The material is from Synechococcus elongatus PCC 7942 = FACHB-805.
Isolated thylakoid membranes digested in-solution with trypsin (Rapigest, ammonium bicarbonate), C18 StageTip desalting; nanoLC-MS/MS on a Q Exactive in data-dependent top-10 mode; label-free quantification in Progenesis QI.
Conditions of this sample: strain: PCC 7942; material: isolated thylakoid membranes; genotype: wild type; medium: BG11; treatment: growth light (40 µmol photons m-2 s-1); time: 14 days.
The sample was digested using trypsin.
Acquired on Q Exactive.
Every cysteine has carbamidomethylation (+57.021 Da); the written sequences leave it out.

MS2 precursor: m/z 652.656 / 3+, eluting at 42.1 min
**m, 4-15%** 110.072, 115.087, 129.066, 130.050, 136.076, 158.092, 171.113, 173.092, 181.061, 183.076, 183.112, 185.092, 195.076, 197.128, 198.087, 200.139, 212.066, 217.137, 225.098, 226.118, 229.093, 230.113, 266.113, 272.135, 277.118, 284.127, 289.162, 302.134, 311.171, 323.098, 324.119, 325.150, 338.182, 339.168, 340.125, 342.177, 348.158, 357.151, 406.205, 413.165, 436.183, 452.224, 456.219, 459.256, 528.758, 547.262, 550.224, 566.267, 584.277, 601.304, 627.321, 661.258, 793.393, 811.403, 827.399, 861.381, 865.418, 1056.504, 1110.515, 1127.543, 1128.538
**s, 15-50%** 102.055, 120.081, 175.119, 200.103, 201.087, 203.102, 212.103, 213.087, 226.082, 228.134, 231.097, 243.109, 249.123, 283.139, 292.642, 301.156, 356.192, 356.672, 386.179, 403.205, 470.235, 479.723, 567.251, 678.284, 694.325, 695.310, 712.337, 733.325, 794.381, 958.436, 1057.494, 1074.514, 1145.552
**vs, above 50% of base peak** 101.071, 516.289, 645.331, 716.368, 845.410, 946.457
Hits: {"QNLNNQVAQTEAEINNR": 0.99}
Formula: C78H130N28O31 | Cleavages seen: 15 of 16 | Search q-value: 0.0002 | Residues whose order the peaks leave open: Q1-N2
Ions assigned:
175.119  y1 +R
289.162  y2 +N
403.205  y3 +N
516.289  y4 +I
645.331  y5 +E
716.368  y6 +A
845.410  y7 +E
946.457  y8 +T
1074.514  y9 +Q
1145.552  y10 +A
243.109  b2 +QN
356.192  b3 +L
470.235  b4 +N
584.277  b5 +N
712.337  b6 +Q
811.403  b7 +V
158.092  y1-NH3
272.135  y2-NH3
386.179  y3-NH3
627.321  y5-H2O
827.399  y7-H2O
1056.504  y9-H2O
1057.494  y9-NH3
528.758  y9-H2O²⁺
1127.543  y10-H2O
225.098  b2-H2O
226.082  b2-NH3
338.182  b3-H2O
339.168  b3-NH3
452.224  b4-H2O
566.267  b5-H2O
567.251  b5-NH3
694.325  b6-H2O
695.310  b6-NH3
793.393  b7-H2O
794.381  b7-NH3
865.418  b8-NH3
101.071  a1
171.113  int. VA
173.092  int. EA-CO
183.076  int. EA-H2O
200.103  int. AQ
200.139  int. NL-CO
201.087  int. EA
203.102  int. TE-CO
212.103  int. QT-H2O
213.087  int. TE-H2O
228.134  int. NL
229.093  int. NN
230.113  int. QT
231.097  int. TE
302.134  int. TEA
342.177  int. NLN
357.151  int. NNQ
456.219  int. NLNN
102.055  imm. E
1128.538  y10-H2O+i